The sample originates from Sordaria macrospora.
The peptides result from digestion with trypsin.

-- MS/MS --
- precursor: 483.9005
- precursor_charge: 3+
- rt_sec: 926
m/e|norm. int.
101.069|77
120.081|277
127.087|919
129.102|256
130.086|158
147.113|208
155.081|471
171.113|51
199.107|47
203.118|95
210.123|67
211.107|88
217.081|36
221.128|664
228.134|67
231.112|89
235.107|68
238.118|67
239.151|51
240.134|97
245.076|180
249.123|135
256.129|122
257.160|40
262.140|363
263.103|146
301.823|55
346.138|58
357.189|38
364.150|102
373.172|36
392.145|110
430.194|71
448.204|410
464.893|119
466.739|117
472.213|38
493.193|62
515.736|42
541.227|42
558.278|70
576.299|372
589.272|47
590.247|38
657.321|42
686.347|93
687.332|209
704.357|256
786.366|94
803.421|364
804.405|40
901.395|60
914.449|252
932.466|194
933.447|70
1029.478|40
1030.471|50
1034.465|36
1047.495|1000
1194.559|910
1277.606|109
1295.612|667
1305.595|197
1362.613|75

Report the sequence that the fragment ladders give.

The precursor at m/z 483.9005 with charge 3+ has a neutral mass of 1448.680 Da.

y ions, from the C-terminus, starting at water plus a proton (19.018):
y1 147.113: +128.095 = K
y2 262.140: +115.027 = D
y 448.204: +186.064 = maybe W, or A + D, or E + G; order not shown
y 576.299: +128.095 = K
y 704.357: +128.058 = Q
y 803.421: +99.064 = V
y 932.466: +129.045 = E
y 1047.495: +115.029 = D
y 1194.559: +147.064 = F
y 1295.612: +101.053 = T
Remainder from the last y ion to MH+: 154.07 = maybe G + P; order not shown

Here is the b series, read from the N-terminus and starting from a proton (1.007):
b2 155.081: +154.074 = maybe G + P; order not shown
b3 256.129: +101.048 = T

That gives [154.074 Da]TFDEVQK[186.064 Da]DK; these steps do not settle the rest.

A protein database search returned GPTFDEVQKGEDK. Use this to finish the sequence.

- GP: calculated 154.074, observed 154.074
- GE: calculated 186.064, observed 186.064
Calculated mass 1448.678 Da; observed 1448.680 Da.

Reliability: 0.99
Marked peaks:
F immonium	120.081
a2	127.087
y1-H2O	129.102
y1-NH3	130.086
y1	147.113
b2	155.081
int(PT-CO)	171.113
int(PT)	199.107
int(DE-CO)	217.081
int(TF-CO)	221.128
a3	228.134
int(TF-H2O)	231.112
int(FD-CO)	235.107
b3-H2O	238.118
int(DE)	245.076
int(TF)	249.123
b3	256.129
int(QK)	257.160
y2	262.140
int(FD)	263.103
int(TFD-H2O)	346.138
int(TFD)	364.150
y3-H2O	373.172
int(FDE)	392.145
y4-H2O	430.194
y4	448.204
y12+++	464.893
y8++	466.739
int(TFDE)	493.193
y9-NH3++	515.736
y5	576.299
y10-NH3++	589.272
int(PTFDE)	590.247
y6-H2O	686.347
y6-NH3	687.332
y6	704.357
y7	803.421
y8-H2O	914.449
y8	932.466
y9-H2O	1029.478
y9-NH3	1030.471
y9	1047.495
y10	1194.559
y11-H2O	1277.606
y11	1295.612